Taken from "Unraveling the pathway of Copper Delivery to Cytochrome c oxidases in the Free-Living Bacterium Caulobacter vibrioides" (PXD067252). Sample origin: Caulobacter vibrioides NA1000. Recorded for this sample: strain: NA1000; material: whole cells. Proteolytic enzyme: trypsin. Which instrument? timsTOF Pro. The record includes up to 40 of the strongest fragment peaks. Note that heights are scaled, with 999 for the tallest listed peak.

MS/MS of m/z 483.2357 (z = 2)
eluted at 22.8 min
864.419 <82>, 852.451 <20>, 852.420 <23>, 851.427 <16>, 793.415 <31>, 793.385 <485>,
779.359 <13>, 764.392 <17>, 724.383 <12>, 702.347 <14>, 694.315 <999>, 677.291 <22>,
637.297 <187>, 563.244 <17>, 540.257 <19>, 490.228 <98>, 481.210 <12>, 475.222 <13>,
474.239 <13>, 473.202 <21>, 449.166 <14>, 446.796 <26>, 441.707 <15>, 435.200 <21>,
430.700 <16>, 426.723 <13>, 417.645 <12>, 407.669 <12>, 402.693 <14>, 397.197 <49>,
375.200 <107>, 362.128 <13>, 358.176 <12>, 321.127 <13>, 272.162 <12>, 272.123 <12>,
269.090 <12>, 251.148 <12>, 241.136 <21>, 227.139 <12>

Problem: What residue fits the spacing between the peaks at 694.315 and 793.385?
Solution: Peak-to-peak difference 99.070; matches valine (V), residue mass 99.068.

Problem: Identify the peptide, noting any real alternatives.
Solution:
- TAVGFDAER - 0.99

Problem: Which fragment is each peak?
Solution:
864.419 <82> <y8>, 852.451 <20> <unknown>, 852.420 <23> <unknown>, 851.427 <16> <unknown>, 793.415 <31> <unknown>, 793.385 <485> <y7>,
779.359 <13> <unknown>, 764.392 <17> <unknown>, 724.383 <12> <unknown>, 702.347 <14> <unknown>, 694.315 <999> <y6>, 677.291 <22> <y6-NH3>,
637.297 <187> <y5>, 563.244 <17> <unknown>, 540.257 <19> <unknown>, 490.228 <98> <y4>, 481.210 <12> <unknown>, 475.222 <13> <unknown>,
474.239 <13> <parent-H2O^2+>, 473.202 <21> <y4-NH3>, 449.166 <14> <unknown>, 446.796 <26> <unknown>, 441.707 <15> <unknown>, 435.200 <21> <unknown>,
430.700 <16> <unknown>, 426.723 <13> <unknown>, 417.645 <12> <unknown>, 407.669 <12> <unknown>, 402.693 <14> <unknown>, 397.197 <49> <y7^2+>,
375.200 <107> <y3>, 362.128 <13> <unknown>, 358.176 <12> <y3-NH3>, 321.127 <13> <unknown>, 272.162 <12> <b3>, 272.123 <12> <unknown>,
269.090 <12> <unknown>, 251.148 <12> <unknown>, 241.136 <21> <unknown>, 227.139 <12> <unknown>

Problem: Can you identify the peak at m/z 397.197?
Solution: The ion y7^2+ accounts for m/z 397.197: the last 7 residues (VGFDAER), charge 2+.

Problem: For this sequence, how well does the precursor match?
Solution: That is an error of -4.7 ppm, since the calculated m/z is 483.2380.

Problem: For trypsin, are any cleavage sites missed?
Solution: Missed cleavages: none.

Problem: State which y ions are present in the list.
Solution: y3, y4, y5, y6, y7 and y8.